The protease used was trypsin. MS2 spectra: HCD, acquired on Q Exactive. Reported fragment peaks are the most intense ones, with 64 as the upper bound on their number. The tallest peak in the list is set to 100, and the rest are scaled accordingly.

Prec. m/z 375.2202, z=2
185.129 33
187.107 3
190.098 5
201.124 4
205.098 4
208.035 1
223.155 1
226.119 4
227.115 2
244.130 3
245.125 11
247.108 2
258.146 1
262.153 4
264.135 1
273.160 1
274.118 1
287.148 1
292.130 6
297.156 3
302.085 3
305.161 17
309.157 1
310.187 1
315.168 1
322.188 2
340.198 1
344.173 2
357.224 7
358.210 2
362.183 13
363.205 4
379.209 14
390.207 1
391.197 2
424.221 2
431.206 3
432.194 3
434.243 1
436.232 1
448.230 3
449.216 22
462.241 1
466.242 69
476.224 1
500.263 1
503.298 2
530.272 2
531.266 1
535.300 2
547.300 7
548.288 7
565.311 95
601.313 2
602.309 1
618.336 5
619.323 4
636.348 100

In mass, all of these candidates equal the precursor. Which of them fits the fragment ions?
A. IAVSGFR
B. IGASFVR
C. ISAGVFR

Result: A, IAVSGFR. b and y ion matches: 6 for A, 1 for B and 3 for C.

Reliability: high
Fragment ions:
y2	322.188
y3	379.209
y4	466.242
y5	565.311
y6	636.348
b2	185.129
y2-NH3	305.161
y3-NH3	362.183
y4-H2O	448.230
y4-NH3	449.216
y5-H2O	547.300
y5-NH3	548.288
y6-H2O	618.336
y6-NH3	619.323
internal-VS	187.107
internal-GF	205.098
internal-VSG-H2O	226.119
internal-VSG	244.130
internal-AVS	258.146
internal-SGF-H2O	274.118
internal-SGF	292.130
internal-AVSG	315.168
internal-VSGF	391.197